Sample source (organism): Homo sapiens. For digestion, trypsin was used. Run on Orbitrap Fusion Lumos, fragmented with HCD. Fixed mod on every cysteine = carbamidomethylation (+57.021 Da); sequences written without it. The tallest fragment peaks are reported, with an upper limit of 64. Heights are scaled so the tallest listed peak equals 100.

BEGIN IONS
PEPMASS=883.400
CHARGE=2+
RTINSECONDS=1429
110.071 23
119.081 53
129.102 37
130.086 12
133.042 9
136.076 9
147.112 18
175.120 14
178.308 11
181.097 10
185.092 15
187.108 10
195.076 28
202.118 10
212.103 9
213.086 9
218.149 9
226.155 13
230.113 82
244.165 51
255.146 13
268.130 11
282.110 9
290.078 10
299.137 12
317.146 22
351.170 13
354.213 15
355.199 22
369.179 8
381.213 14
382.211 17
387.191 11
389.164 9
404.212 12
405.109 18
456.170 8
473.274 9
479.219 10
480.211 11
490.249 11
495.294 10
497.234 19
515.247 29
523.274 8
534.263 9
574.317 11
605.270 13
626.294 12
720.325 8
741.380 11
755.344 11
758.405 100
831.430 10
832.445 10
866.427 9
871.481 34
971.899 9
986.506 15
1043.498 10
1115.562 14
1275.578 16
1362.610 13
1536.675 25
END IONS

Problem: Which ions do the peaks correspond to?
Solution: 147.112 -> y1 +K; 244.165 -> y2 +P; 473.274 -> y4 +TQ; 574.317 -> y5 +T; 758.405 -> y7 +PS; 871.481 -> y8 +L; 986.506 -> y9 +D; 1115.562 -> y10 +E; 1275.578 -> y11 +C; 1362.610 -> y12 +S; 1536.675 -> y14 +SS; 230.113 -> b2 +TQ; 317.146 -> b3 +S; 129.102 -> y1-H2O; 130.086 -> y1-NH3; 226.155 -> y2-H2O; 354.213 -> y3-H2O; 355.199 -> y3-NH3; 741.380 -> y7-NH3; 212.103 -> b2-H2O; 213.086 -> b2-NH3; 299.137 -> b3-H2O; 202.118 -> a2; 185.092 -> int PS; 290.078 -> int CE; 405.109 -> int CED; 515.247 -> int PSTTQ; 133.042 -> Imm-C(cam)

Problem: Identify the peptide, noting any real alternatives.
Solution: TQSSSCEDLPSTTQPK
How sure: confident
Also possible: none found

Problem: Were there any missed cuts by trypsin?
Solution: None were missed.

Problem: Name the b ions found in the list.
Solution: b2 and b3.

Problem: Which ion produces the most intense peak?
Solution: Peak at m/z 758.405, assigned y7: the last 7 residues (PSTTQPK), charge 1+.

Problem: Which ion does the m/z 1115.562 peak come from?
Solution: m/z 1115.562: y10, the last 10 residues (EDLPSTTQPK), charge 1+.